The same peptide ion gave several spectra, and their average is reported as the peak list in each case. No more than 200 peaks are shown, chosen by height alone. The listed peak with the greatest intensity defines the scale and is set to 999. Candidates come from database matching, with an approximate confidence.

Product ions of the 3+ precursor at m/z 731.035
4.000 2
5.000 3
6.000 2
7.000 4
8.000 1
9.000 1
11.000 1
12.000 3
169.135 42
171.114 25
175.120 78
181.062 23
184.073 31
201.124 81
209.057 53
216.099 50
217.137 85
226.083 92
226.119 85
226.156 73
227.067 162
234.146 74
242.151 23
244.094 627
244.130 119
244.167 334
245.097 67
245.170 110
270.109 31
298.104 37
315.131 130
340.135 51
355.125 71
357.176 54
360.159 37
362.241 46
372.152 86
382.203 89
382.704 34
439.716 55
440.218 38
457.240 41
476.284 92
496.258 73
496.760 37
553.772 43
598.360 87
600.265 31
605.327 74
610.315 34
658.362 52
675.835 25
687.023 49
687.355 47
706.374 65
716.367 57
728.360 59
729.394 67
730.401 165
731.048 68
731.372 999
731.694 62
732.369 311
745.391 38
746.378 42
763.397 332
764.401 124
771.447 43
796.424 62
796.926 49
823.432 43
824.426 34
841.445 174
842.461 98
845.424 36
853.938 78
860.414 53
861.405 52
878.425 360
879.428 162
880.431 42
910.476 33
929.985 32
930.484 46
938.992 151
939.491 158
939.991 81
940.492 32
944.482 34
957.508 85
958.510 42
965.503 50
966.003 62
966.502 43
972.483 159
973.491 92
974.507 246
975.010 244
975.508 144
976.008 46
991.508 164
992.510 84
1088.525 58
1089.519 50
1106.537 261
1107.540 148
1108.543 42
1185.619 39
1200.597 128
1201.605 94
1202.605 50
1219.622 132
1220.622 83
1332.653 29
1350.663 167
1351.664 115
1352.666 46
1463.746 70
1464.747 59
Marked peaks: y2 +SK 234.146; y3 +K 362.241; y4 +N 476.284; y5 +E 605.327; y6 +T 706.374; y7 +G 763.397; y7 2+ 382.203; y8 +D 878.425; y8 2+ 439.716; y9 +L 991.508; y9 2+ 496.258; y10 +D 1106.537; y10 2+ 553.772; y11 +I 1219.622; y11 2+ 610.315; y12 +M 1350.663; y12 2+ 675.835; y13 +I 1463.746; y14 2+ +K 796.424; y15 2+ +D 853.938; y16 2+ +I 910.476; y17 2+ +G 938.992; y18 2+ +A 974.507; b2 +DQ 244.094; b3 +A 315.131; b4 +G 372.152; b6 +ID 600.265; b7 +K 728.360; b8 +I 841.445; b9 +M 972.483; b11 +ID 1200.597; y7-H2O 745.391; y8-H2O 860.414; y8-NH3 861.405; y10-H2O 1088.525; y12-H2O 1332.653; y15-NH3 2+ 845.424; y17-H2O 2+ 929.985; y17-NH3 2+ 930.484; y18-H2O 2+ 965.503; b2-H2O 226.083; b2-NH3 227.067; b3-NH3 298.104; b4-NH3 355.125; b8-H2O 823.432; a2 216.099; a9 944.482; p 3+ 731.048; internal GI 171.114; internal AGI 242.151; internal DK 244.130; internal AGID 357.176; internal MID 360.159; b2 isotope 245.097; y7 2+ isotope 382.704; y8 2+ isotope 440.218; y9 2+ isotope 496.760; y7 isotope 764.401; y14 2+ isotope 796.926; b8-H2O isotope 824.426; b8 isotope 842.461; y8 isotope 879.428; y8 2nd isotope 880.431; y17 2+ isotope 939.491; y17 2+ 2nd isotope 939.991; y17 2+ 3rd isotope 940.492; y18-H2O 2+ isotope 966.003; y18-H2O 2+ 2nd isotope 966.502; b9 isotope 973.491; y18 2+ isotope 975.010; y18 2+ 2nd isotope 975.508; y18 2+ 3rd isotope 976.008; y9 isotope 992.510; y10-H2O isotope 1089.519; y10 isotope 1107.540; y10 2nd isotope 1108.543; b11 isotope 1201.605; b11 2nd isotope 1202.605; y11 isotope 1220.622; y12 isotope 1351.664; y12 2nd isotope 1352.666; y13 isotope 1464.747
Proposed sequence: DQAGIDKIMIDLDGTENKSK, 99%
PTMs: none; Backbone bonds with an ion: 17 of 19; From protein: Enolase (eno, P0A6P9); Organism: Escherichia coli; Residues whose order the peaks leave open: D1-Q2, S19-K20

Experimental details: Source species: Escherichia coli. MS2 fragmentation method: HCD.